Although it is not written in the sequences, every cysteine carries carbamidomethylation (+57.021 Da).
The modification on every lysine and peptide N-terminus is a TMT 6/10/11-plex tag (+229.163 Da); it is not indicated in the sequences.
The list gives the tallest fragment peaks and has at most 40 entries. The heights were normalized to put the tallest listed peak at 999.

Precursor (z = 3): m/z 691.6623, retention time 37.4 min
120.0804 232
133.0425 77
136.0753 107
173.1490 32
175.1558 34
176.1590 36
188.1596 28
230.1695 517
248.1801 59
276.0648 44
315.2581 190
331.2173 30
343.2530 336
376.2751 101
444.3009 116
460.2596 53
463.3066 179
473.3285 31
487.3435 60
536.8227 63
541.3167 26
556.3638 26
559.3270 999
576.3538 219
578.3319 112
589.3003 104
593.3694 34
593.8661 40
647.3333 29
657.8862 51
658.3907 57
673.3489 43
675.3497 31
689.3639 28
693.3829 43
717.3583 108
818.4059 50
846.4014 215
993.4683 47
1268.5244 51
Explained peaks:
* 120.08 = imm. F
* 133.04 = imm. C(cam)
* 230.17 = tag ion
* 331.22 = b_1
* 376.28 = y_1
* 460.26 = b_2
* 463.31 = y_2
* 578.33 = y_3
* 589.30 = b_3
* 675.35 = y_4-17
* 689.36 = a_4
* 717.36 = b_4
* 818.41 = a_5
* 846.40 = b_5
* 993.47 = b_6
* 1268.52 = b_8
Possible identities:
  TEEQEFCDLNDSK (99%)
Mods: only the fixed ones | Precursor mass error: -5.9 ppm | Explained intensity: 42% | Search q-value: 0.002 | Order not fixed by the main ion series: C7-D8, L9-N10

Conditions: Sample species: Homo sapiens. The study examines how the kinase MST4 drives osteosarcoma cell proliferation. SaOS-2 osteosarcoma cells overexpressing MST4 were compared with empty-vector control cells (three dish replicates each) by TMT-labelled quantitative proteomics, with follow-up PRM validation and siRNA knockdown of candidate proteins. The sample: strain: SaOS-2; material: osteosarcoma cells; tmt mix: MST4 overexpression and empty vector control, three replicates each. The proteins were cleaved with trypsin. Acquisition details: instrument Orbitrap Fusion, fragmentation HCD.